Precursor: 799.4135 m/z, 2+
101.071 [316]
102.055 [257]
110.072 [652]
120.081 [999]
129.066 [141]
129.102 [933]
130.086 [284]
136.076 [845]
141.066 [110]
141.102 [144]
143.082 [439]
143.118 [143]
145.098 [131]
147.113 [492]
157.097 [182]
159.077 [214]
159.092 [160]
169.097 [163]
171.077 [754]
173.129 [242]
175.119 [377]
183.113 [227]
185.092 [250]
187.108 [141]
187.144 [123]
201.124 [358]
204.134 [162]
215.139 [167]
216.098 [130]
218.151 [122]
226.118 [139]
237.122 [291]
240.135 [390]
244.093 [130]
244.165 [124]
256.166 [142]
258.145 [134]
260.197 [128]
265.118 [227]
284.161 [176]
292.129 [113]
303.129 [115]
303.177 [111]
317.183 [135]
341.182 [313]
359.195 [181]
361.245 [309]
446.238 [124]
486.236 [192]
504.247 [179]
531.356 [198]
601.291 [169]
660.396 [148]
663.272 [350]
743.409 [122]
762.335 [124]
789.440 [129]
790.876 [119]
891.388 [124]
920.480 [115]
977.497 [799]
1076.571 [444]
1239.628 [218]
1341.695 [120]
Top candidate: GTVTYVGMEEGITIK 0.99
Formula: C70H116N16O24S; Theoretical neutral mass: 1596.8069 Da; Error: +3.5 ppm; Bonds covered: 12 of 14; Measured neutral mass: 1596.812 Da; Residues the ladder does not order: G1-T2, G11-I12
Peaks accounted for:
147.113 y1 +K
260.197 y2 +I
361.245 y3 +T
531.356 y5 +GI
660.396 y6 +E
789.440 y7 +E
920.480 y8 +M
977.497 y9 +G
1076.571 y10 +V
1239.628 y11 +Y
159.077 b2 +GT
258.145 b3 +V
359.195 b4 +T
129.102 y1-H2O
130.086 y1-NH3
141.066 b2-H2O
240.135 b3-H2O
341.182 b4-H2O
504.247 b5-H2O
102.055 imm(E)
136.076 imm(Y)

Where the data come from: Digestion protease: trypsin. Setup: Q Exactive HF, HCD.